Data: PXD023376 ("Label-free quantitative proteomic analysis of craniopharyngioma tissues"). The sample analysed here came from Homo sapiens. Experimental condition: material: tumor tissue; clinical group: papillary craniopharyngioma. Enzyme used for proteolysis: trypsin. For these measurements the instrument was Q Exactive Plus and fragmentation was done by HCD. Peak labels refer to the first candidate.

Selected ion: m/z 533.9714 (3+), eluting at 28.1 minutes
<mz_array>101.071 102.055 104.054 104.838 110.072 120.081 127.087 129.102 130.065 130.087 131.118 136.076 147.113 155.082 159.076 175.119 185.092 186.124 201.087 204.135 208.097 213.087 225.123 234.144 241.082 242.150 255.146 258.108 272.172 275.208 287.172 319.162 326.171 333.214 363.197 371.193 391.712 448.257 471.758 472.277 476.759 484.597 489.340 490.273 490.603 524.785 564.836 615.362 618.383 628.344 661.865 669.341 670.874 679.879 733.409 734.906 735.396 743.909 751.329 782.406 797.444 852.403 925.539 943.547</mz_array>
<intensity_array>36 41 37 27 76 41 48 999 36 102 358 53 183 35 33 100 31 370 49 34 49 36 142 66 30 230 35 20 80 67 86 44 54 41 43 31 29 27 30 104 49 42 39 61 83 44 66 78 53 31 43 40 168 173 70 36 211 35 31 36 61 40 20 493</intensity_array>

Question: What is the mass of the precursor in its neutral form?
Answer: 1598.892 Da, the result of (m/z minus 1.00728) times 3.

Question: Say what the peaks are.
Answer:
y1 147.11
y2 275.21
y4 489.34
y5 618.38
y6 733.41
y8 943.55
y8++ 472.28
y10++ 564.84
y11++ 615.36
y12++ 679.88
y13++ 743.91
b2 242.15
b3 371.19
y1-H2O 129.10
y1-NH3 130.09
y8-H2O 925.54
y12-H2O++ 670.87
y13-H2O++ 734.91
y13-NH3++ 735.40
b2-NH3 225.12
int(TGK) 287.17
int(PLD) 326.17
int(PLDETL) 669.34
imm. Q 101.07
imm. E 102.06

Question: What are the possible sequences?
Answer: LQETGKPLDETLKK
Confidence: 99%

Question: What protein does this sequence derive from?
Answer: Annexin A1 (ANXA1, P04083), residues 85 to 98.